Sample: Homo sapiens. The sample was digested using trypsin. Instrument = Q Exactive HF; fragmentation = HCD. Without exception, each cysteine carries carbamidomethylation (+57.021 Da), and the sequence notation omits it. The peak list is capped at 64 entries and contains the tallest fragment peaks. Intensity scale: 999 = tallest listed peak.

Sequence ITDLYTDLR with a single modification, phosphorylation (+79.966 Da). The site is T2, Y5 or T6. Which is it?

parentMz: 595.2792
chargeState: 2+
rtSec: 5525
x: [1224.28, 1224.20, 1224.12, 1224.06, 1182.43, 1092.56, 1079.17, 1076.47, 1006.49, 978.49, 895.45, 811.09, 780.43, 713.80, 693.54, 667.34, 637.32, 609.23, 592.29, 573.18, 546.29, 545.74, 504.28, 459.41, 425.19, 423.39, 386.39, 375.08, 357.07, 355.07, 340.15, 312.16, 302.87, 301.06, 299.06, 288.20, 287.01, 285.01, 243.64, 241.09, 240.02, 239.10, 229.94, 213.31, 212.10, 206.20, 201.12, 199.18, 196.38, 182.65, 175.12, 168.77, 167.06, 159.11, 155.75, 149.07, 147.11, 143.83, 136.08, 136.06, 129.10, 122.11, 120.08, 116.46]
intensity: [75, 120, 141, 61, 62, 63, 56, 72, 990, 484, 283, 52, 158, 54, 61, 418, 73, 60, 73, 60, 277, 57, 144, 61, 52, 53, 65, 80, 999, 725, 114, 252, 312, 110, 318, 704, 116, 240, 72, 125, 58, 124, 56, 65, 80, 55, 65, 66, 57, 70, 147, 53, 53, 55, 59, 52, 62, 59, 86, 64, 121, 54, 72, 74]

Modification site T2, peptide IT[+79.9663]DLYTDLR. y5 at 667.34, y6 at 780.43 and y7 at 895.45 will fit T2 but will not fit Y5. Checked against y5 at 667.34, y6 at 780.43 and y7 at 895.45: T2 fits, no fit for T6.

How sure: 99%
Peaks accounted for: imm Y 136.08 | y1 175.12 | y4-18^2 243.64 | y2 288.20 | b3-98 312.16 | y4 504.28 | p-98^2 546.29 | y5 667.34 | y6 780.43 | y7 895.45 | y8-98 978.49 | y8 1076.47